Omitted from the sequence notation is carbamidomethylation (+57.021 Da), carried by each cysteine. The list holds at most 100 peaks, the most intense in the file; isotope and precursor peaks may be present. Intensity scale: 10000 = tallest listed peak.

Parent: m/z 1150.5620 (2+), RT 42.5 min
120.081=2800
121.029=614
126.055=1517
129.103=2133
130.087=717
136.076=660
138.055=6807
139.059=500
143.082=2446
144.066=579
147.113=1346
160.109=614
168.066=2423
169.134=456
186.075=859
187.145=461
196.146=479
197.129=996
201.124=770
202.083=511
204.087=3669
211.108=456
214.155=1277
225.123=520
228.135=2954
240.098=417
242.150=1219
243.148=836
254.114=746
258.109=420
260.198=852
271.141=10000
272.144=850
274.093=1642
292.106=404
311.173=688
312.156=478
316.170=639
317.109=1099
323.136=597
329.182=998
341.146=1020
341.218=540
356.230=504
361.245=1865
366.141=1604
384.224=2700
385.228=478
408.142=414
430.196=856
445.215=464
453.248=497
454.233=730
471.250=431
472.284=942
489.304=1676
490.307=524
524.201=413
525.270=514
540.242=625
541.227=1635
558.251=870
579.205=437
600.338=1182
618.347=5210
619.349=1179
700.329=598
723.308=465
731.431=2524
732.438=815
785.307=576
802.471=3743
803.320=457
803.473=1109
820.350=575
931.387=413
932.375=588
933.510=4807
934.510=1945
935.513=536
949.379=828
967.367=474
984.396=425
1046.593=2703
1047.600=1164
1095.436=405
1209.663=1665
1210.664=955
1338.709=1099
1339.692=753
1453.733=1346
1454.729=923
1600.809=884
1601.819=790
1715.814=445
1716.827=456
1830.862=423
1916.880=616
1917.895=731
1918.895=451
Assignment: [Carbamyl]-VQLSNDFDEYIMAIEQTIK (0.85) or anything else (0.15)
PTMs: carbamylation on the N-terminus
Elemental formula: C101H158N24O35S
Mass error: +2.3 ppm
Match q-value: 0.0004
Protein: Complement C3 (C3, P01024)
Residues: 1552-1570
Taxon: Homo sapiens
Precursor neutral mass: 2299.109 Da
Peak labels:
- 120.081: F immonium
- 129.103: y1-H2O
- 130.087: y1-NH3
- 136.076: Y immonium
- 143.082: b1
- 147.113: y1
- 201.124: internal LS
- 202.083: internal SN
- 214.155: internal QL-CO
- 240.098: internal EQ-H2O
- 242.150: internal QL
- 243.148: a2
- 254.114: b2-NH3
- 258.109: internal EQ
- 260.198: y2
- 271.141: b2
- 272.144: b2 M+1
- 311.173: internal QLS-H2O
- 316.170: internal IMA
- 317.109: internal SND
- 329.182: internal QLS
- 356.230: a3
- 361.245: y3
- 384.224: b3
- 385.228: b3 M+1
- 408.142: internal DEY
- 430.196: internal LSND
- 445.215: internal MAIE
- 453.248: b4-H2O
- 454.233: b4-NH3
- 472.284: y4-NH3
- 489.304: y4
- 490.307: y4 M+1
- 600.338: y5-H2O
- 618.347: y5
- 619.349: y5 M+1
- 700.329: b6
- 731.431: y6
- 732.438: y6 M+1
- 802.471: y7
- 803.473: y7 M+1
- 933.510: y8
- 934.510: y8 M+1
- 935.513: y8 M+2
- 1046.593: y9
- 1047.600: y9 M+1
- 1209.663: y10
- 1210.664: y10 M+1
- 1338.709: y11
- 1453.733: y12
- 1454.729: y12 M+1
- 1600.809: y13
- 1601.819: y13 M+1
- 1715.814: y14
- 1716.827: y14 M+1
- 1916.880: y16
- 1917.895: y16 M+1
- 1918.895: y16 M+2

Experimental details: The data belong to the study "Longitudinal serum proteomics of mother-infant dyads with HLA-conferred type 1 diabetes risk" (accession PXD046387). Organism: Homo sapiens. Conditions of this sample: material: serum; clinical group: HLA-conferred type 1 diabetes risk; time: time of delivery. Digestion enzyme: trypsin. The peptide ions were fragmented by HCD; the mass spectrometer was Q Exactive HF.